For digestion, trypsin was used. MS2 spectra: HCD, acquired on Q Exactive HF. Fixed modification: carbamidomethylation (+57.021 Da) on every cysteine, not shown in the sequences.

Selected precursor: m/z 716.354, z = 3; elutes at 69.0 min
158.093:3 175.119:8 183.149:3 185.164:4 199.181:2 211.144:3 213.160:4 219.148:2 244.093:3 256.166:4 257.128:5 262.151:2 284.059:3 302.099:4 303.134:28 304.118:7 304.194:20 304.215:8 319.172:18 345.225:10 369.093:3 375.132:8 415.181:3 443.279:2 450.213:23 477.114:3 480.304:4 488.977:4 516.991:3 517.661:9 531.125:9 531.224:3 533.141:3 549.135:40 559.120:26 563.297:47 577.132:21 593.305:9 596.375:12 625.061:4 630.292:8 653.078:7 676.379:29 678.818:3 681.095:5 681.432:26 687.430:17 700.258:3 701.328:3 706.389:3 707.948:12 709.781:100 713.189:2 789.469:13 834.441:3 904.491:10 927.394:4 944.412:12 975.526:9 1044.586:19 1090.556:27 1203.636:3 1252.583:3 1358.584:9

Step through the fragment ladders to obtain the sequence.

Since the precursor at m/z 716.354 has charge 3+, its neutral mass is 2146.040 Da.

y ladder as read from the C-terminus, with water plus a proton (19.018) as the base:
y1 175.119: +156.101 = R
y2 262.151: +87.032 = S
y3 319.172: +57.021 = G
y4 450.213: +131.041 = M
y5 563.297: +113.084 = L/I
y6 676.379: +113.082 = L/I
y7 789.469: +113.090 = L/I
y8 904.491: +115.022 = D
y9 975.526: +71.035 = A
y10 1090.556: +115.030 = D
y11 1203.636: +113.080 = L/I
Step from the final y ion to the whole peptide (MH+): 943.41 = a gap, not read here

Reading from the N-terminal end, the b series starts at a proton (1.007):
b? 256.166: +255.159 = tentatively R + V, order unknown
b? 531.224: +275.058 = tentatively C(+57.02) + D, order unknown
b? 630.292: +99.068 = V
b? 701.328: +71.036 = A
b? 944.412: +243.084 = tentatively D + Q, or E + N, or G + W, order unknown
b? 1358.584: +414.172 = a gap, not read here

These steps get as far as [255.159][275.058]VA[243.084]LDADLLLMGSR, leaving the gaps open. Each L may be isoleucine.

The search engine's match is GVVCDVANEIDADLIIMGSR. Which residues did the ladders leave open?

255.159 Da is GVV, whose residues add up to 255.158.
275.058 Da is C[Carbamidomethyl]D, whose residues add up to 275.058.
243.084 Da is NE, whose residues add up to 243.086.
The peptide's calculated mass is 2146.040 Da.

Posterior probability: 0.99
Assigned peaks: y1 (175.119); y2 (262.151); y3 (319.172); y4 (450.213); y5 (563.297); y6 (676.379); y7 (789.469); y8 (904.491); y9 (975.526); y10 (1090.556); y11 (1203.636); b3 (256.166); b5 (531.224); b6 (630.292); b7 (701.328); b9 (944.412); b13 (1358.584); y1-NH3 (158.093); b9-NH3 (927.394); int(DAD) (302.099); int(VCD) (375.132); int(IDAD) (415.181)